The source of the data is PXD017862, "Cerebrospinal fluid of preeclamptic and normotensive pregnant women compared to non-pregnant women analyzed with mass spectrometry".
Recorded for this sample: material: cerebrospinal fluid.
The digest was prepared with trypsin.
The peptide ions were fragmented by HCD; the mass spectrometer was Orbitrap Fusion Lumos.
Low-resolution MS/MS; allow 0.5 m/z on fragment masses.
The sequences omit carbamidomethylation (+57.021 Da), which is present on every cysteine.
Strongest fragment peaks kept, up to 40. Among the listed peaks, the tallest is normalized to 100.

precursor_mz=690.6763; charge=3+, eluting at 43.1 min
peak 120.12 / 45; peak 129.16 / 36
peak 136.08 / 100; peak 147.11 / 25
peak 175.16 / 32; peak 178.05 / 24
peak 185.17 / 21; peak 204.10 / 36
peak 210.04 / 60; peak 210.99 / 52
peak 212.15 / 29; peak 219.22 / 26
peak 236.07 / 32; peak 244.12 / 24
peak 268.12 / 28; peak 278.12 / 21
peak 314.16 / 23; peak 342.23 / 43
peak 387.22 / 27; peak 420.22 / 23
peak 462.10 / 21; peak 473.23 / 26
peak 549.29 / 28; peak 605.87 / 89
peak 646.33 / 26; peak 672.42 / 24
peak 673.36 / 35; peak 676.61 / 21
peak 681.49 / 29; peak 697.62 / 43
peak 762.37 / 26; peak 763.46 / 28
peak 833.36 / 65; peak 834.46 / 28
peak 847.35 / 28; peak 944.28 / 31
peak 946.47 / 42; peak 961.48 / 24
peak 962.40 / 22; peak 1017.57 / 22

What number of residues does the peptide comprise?
Number of residues: 19.

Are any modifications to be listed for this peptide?
No modifications to list.

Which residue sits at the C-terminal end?
Lysine (K).

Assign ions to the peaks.
147.11: y1; 175.16: y3(2+); 420.22: y4; 549.29: y5; 762.37: y7; 833.36: y8; 946.47: y9; 697.62: y13(2+); 462.10: b4; 961.48: b9; 129.16: y1-18; 244.12: y2-18; 219.22: a2; 120.12: immonium F; 136.08: immonium Y; 834.46: y8+i

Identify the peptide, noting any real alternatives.
FVSQTNGNLYIANVEASDK
Posterior probability: 99%

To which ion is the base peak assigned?
The annotation at m/z 136.08 is immonium Y, which stands for the immonium ion of tyrosine.

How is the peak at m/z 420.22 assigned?
That's y4 at m/z 420.22, in other words the last 4 residues (ASDK), charge 1+.

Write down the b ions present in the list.
b4 and b9.